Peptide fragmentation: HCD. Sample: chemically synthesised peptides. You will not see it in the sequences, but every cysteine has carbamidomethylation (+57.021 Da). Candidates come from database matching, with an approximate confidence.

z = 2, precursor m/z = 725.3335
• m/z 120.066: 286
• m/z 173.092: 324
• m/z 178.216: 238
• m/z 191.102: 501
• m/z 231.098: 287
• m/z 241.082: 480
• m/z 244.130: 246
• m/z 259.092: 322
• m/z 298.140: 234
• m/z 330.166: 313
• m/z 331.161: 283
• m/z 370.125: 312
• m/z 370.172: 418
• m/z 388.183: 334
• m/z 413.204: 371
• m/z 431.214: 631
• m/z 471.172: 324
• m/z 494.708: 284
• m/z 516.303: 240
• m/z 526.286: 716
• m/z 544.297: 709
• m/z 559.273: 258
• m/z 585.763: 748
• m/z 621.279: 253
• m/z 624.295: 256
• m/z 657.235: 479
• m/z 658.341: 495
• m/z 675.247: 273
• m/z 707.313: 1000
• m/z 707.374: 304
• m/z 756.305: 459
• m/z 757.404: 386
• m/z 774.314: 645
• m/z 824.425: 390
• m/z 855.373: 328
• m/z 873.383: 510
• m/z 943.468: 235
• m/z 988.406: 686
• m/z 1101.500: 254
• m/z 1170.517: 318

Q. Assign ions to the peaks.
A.
  120.066 y1
  191.102 y2
  259.092 b2
  675.247 b6
  774.314 b7
  873.383 b8
  988.406 b9
  1101.500 b10
  173.092 y2-18
  244.130 y3-18
  331.161 y4-18
  559.273 y6-18
  658.341 y7-18
  757.404 y8-18
  943.468 y10-18
  241.082 b2-18
  370.125 b3-18
  471.172 b4-18
  657.235 b6-18
  756.305 b7-18
  855.373 b8-18
  1170.517 b11-18
  231.098 a2

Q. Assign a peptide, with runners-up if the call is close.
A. EEETGEVVDLSAAT
Certainty: high, 99%
Close rivals: none

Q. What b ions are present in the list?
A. b2, b6, b7, b8, b9 and b10.

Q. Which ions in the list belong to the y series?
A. y1 and y2.

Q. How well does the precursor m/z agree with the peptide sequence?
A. Theory gives m/z 725.3332; the error is then +0.4 ppm.

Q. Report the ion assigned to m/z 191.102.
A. m/z 191.102 is y2: the last 2 residues (AT), charge 1+.